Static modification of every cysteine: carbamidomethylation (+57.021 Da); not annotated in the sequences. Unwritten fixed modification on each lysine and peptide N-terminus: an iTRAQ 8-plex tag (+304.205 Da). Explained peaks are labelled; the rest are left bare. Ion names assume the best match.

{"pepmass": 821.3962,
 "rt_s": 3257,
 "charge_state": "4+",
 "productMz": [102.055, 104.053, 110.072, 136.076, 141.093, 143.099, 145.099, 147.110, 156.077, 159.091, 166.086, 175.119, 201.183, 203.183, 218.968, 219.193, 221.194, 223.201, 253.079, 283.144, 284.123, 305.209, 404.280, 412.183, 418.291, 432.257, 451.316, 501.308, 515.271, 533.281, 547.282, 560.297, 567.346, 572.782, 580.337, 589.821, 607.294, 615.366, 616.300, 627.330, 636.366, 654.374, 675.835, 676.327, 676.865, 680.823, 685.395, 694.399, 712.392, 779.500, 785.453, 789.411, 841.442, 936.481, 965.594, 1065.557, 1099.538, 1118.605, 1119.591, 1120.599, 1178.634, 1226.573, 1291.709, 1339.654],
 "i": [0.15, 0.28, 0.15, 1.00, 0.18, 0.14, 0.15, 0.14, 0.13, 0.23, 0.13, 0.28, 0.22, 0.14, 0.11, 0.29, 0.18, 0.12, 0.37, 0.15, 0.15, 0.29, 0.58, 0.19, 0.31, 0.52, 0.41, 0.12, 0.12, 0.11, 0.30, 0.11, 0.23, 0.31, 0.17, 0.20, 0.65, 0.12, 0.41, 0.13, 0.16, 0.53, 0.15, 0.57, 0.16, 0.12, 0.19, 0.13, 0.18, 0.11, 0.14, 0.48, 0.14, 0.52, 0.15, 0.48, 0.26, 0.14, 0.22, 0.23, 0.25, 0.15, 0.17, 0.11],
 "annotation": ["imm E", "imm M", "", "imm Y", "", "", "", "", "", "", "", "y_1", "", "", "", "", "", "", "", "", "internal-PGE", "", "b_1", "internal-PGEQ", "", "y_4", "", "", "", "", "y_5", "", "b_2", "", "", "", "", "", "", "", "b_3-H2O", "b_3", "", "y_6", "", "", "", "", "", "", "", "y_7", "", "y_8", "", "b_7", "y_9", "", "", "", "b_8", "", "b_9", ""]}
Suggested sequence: VYSPGEQIIMQGDSADGMYFLEDGTVR
Posterior probability: 99%
Also possible: none
Elemental formula: C136[13C]7H220N35[15N]O48S2 | Monoisotopic mass: 3281.5527 Da | Matched intensity: 45% | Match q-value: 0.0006 | Source protein: cAMP-dependent protein kinase type II regulatory subunit (C7M84_015399, A0A3R7Q288) | Residues: 221-247 | Taxon: Penaeus vannamei | Order not fixed by the main ion series: P4-Q7, M10-M18, G24-V26

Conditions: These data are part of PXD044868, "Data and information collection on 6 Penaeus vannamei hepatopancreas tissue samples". Sample source (organism): Penaeus vannamei. Conditions of this sample: material: hepatopancreas; treatment: white spot syndrome virus infection; time: 12 h post infection. Enzymatic digestion was performed using trypsin. Instrument used: Q Exactive HF.